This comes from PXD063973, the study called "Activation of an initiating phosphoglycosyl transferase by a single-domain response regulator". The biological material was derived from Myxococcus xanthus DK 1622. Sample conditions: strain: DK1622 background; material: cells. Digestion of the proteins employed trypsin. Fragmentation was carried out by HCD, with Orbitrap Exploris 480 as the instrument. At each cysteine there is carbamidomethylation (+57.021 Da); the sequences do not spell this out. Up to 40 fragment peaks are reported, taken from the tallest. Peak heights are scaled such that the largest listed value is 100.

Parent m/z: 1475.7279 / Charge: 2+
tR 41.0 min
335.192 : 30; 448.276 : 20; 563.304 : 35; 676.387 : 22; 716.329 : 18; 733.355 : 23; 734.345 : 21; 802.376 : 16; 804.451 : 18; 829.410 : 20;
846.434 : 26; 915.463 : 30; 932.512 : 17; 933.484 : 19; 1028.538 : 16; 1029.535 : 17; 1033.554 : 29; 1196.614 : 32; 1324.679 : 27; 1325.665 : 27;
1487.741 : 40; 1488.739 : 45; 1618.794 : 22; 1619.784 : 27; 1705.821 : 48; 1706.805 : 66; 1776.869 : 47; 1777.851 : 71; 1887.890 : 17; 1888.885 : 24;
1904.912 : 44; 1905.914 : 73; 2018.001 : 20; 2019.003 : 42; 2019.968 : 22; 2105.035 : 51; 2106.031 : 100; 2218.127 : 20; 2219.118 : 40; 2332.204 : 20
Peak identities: 335.19: y3 | 448.28: y4 | 563.30: y5 | 676.39: y6 | 716.33: b7-NH3 | 733.36: b7 | 804.45: y7 | 829.41: b8-NH3 | 846.43: b8 | 915.46: b9-H2O | 932.51: y8 | 933.48: b9 | 1028.54: b10-H2O | 1029.54: b10-NH3 | 1033.55: y9 | 1196.61: y10 | 1324.68: y11 | 1487.74: y12 | 1488.74: y12 M+1 | 1618.79: y13 | 1619.78: y13 M+1 | 1705.82: y14 | 1776.87: y15 | 1887.89: y16-NH3 | 1888.89: y16-NH3 M+1 | 1904.91: y16 | 1905.91: y16 M+1 | 2018.00: y17 | 2019.00: y17 M+1 | 2105.04: y18 | 2106.03: y18 M+1 | 2218.13: y19 | 2219.12: y19 M+1
Top candidate: AFSNAELLSLQASMYQYTQQLDLTSK [0.99]
Error: -0.6 ppm
Share of listed intensity explained: 81%
Protein: Type III secretion apparatus protein, YscI/HrpB family (MXAN_2438, Q1D9L5)
Protein positions: 96-121
Species: Myxococcus xanthus